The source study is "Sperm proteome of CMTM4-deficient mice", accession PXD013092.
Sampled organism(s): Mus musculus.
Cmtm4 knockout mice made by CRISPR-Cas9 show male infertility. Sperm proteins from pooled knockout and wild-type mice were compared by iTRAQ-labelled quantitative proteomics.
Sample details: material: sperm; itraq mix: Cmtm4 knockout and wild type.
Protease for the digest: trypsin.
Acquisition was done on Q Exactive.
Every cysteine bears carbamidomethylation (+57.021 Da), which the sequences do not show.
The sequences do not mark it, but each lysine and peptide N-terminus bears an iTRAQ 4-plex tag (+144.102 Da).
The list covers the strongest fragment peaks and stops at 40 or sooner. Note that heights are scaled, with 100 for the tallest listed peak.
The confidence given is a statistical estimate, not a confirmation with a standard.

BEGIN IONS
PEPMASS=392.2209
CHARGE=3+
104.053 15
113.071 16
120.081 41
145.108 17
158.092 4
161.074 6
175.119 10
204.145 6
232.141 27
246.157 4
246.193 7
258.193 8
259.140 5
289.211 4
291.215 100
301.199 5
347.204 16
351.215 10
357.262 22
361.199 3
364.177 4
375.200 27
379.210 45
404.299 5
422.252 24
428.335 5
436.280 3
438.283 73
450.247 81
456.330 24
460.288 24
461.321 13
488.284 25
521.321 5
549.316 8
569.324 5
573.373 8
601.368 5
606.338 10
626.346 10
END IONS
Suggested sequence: SFAVGMFK
Match confidence: confident
Modifications: only the fixed ones
Formula: C50[13C]6H87N11[15N]2O12S
Precursor error: -4.3 ppm
Bonds covered: 7 of 7
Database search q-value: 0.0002
Protein's organism: Mus musculus
Measured neutral mass: 1173.641 Da
Order not fixed by the main ion series: none
Fragment ions:
104.053: Imm-M
120.081: Imm-F
145.108: tag ion
204.145: a1
232.141: b1
291.215: y1
351.215: a2
361.199: b2-18
375.200: FAVG internal
379.210: b2
422.252: a3
438.283: y2
450.247: b3
521.321: a4
549.316: b4
569.324: y3
606.338: b5
626.346: y4